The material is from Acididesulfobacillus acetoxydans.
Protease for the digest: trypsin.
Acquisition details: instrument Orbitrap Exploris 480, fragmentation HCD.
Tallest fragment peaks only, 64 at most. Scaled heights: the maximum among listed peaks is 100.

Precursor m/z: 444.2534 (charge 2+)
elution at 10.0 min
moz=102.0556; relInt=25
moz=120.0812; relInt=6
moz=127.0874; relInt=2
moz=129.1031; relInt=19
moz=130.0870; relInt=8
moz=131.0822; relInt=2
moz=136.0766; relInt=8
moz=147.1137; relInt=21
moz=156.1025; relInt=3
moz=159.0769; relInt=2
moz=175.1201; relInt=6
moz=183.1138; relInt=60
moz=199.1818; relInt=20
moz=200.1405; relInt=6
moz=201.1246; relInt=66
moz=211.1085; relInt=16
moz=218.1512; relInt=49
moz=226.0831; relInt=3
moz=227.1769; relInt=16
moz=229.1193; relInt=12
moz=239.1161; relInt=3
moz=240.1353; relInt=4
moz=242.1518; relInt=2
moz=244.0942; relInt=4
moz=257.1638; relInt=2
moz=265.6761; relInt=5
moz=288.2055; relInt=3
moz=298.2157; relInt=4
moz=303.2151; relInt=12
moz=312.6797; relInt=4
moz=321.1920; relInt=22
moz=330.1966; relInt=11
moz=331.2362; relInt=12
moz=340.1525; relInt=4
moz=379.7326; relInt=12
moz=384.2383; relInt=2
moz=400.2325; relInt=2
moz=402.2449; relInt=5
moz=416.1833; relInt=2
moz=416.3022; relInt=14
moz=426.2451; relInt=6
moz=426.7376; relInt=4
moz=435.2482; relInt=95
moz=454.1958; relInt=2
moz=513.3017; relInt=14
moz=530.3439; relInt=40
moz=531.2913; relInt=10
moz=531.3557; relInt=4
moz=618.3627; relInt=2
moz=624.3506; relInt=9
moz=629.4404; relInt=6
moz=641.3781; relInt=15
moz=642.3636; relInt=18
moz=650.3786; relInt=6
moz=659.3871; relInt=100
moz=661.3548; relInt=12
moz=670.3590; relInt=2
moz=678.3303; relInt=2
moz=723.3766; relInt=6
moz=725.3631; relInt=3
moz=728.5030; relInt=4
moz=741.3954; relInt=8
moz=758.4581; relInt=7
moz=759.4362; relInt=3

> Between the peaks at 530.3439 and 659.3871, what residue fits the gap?
The gap amounts to 129.0432; the matching residue is glutamate (E) at residue mass 129.0426.

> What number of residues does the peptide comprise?
The peptide is 7 residues long.

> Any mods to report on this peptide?
Modifications to report: none.

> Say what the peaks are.
147.1137 → y1
303.2151 → y2
416.3022 → y3
530.3439 → y4
265.6761 → y4 2+
659.3871 → y5
330.1966 → y5 2+
758.4581 → y6
379.7326 → y6 2+
229.1193 → b2
741.3954 → b6
129.1031 → y1-H2O
130.0870 → y1-NH3
257.1638 → y4-NH3 2+
641.3781 → y5-H2O
642.3636 → y5-NH3
321.1920 → y5-H2O 2+
211.1085 → b2-H2O
340.1525 → b3-H2O
454.1958 → b4-H2O
723.3766 → b6-H2O
102.0556 → a1
201.1246 → a2
435.2482 → parent-H2O 2+
226.0831 → int EN-H2O
244.0942 → int EN
384.2383 → int NLR

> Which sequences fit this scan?
1) EVENLRK (99%)